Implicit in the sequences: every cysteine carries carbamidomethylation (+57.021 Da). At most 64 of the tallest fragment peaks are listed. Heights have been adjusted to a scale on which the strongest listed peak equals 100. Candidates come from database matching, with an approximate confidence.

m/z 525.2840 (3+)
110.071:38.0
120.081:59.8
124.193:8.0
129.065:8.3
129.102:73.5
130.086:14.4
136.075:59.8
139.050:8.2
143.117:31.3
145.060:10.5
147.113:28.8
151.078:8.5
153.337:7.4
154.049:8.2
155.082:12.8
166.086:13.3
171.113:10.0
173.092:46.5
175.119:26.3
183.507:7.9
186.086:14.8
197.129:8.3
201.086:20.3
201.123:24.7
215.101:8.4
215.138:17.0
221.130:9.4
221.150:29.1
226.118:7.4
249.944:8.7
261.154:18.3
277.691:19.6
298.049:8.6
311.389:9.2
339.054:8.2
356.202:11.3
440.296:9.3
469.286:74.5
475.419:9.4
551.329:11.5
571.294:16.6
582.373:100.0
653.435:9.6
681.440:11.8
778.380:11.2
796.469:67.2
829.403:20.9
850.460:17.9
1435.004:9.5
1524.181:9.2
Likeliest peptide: ARQILVDLQM[+15.9949]ENK (confidence 0.99)
Mods: oxidation on M10; Calculated monoisotopic mass: 1572.8294 Da; Backbone bonds with an ion: 7 of 12; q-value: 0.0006; Stretches of unproven order: A1-Q3, L8-E11
Identified fragments:
110.071:38.0 "unknown"
120.081:59.8 "unknown"
124.193:8.0 "unknown"
129.065:8.3 "unknown"
129.102:73.5 "y1-H2O"
130.086:14.4 "y1-NH3"
136.075:59.8 "unknown"
139.050:8.2 "unknown"
143.117:31.3 "unknown"
145.060:10.5 "unknown"
147.113:28.8 "y1"
151.078:8.5 "unknown"
153.337:7.4 "unknown"
154.049:8.2 "unknown"
155.082:12.8 "unknown"
166.086:13.3 "unknown"
171.113:10.0 "unknown"
173.092:46.5 "unknown"
175.119:26.3 "unknown"
183.507:7.9 "unknown"
186.086:14.8 "unknown"
197.129:8.3 "unknown"
201.086:20.3 "unknown"
201.123:24.7 "unknown"
215.101:8.4 "unknown"
215.138:17.0 "unknown"
221.130:9.4 "unknown"
221.150:29.1 "unknown"
226.118:7.4 "unknown"
249.944:8.7 "unknown"
261.154:18.3 "y2"
277.691:19.6 "unknown"
298.049:8.6 "unknown"
311.389:9.2 "unknown"
339.054:8.2 "unknown"
356.202:11.3 "b3"
440.296:9.3 "unknown"
469.286:74.5 "b4"
475.419:9.4 "unknown"
551.329:11.5 "unknown"
571.294:16.6 "unknown"
582.373:100.0 "b5"
653.435:9.6 "unknown"
681.440:11.8 "b6"
778.380:11.2 "y6"
796.469:67.2 "b7"
829.403:20.9 "y7-CH4SO"
850.460:17.9 "unknown"
1435.004:9.5 "unknown"
1524.181:9.2 "unknown"

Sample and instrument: The sample was sourced from Arabidopsis thaliana. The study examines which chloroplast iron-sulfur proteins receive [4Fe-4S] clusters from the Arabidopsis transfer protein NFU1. Sample conditions: material: seedlings; time: 14 days; extract: anti-GFP co-immunoprecipitate. For digestion, trypsin was used. Spectra were acquired on Q Exactive. Where isotope peaks gave a fragment's charge, it was converted to its singly charged m/z.